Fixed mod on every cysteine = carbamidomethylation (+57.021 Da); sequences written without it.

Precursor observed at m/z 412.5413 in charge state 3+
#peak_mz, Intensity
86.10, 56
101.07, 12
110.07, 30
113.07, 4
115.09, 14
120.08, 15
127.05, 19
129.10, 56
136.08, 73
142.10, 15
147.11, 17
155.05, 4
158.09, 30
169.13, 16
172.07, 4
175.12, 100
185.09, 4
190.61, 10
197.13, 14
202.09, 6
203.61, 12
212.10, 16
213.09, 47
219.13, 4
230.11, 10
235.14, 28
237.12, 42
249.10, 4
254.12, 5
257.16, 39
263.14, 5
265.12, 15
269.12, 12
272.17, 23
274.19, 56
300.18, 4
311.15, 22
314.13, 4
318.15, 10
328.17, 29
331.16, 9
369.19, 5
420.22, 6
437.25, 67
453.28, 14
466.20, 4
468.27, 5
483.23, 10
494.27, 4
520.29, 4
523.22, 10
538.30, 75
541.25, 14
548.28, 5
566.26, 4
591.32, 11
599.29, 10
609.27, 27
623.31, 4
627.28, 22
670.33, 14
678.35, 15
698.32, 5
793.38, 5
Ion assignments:
175.12 y1
274.19 y2
437.25 y3
219.13 y3++
538.30 y4
172.07 b2
328.17 b3
627.28 b6
698.32 b7
158.09 y1-NH3
257.16 y2-NH3
420.22 y3-NH3
520.29 y4-H2O
591.32 y5-H2O
678.35 y6-H2O
793.38 y7-H2O
155.05 b2-NH3
311.15 b3-NH3
523.22 b5-NH3
609.27 b6-H2O
300.18 a3
599.29 a6
670.33 a7
185.09 PD-CO internal
213.09 PD internal
235.14 YV-CO internal
237.12 TY-CO internal
263.14 YV internal
265.12 TY internal
369.19 RPD internal
483.23 NRPD internal
136.08 immonium Y
Best candidate: GNRPDSATYVR
Posterior probability: 99%
Modifications: none | Chemical formula: C51H82N18O18 | Precursor mass error: -2.7 ppm | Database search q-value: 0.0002 | From protein: C-1-tetrahydrofolate synthase, cytoplasmic (ADE3, P07245) | Residues: 43-53 | Observed mass: 1234.602 Da | Specificity: one end was not made by the enzyme | Order taken from the database: G1-N2, P4-S6

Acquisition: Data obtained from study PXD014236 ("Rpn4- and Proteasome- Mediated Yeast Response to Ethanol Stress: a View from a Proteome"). The sample originates from Saccharomyces cerevisiae. Cells lysed by sonication in ProteaseMAX, reduced, alkylated, trypsin digested, desalted on Oasis HLB. Nano LC C18 (120 min gradient) on Q Exactive HF, DDA top 15. Sample conditions: medium: YPD. Digestion enzyme: trypsin. The peptides were measured on Q Exactive HF.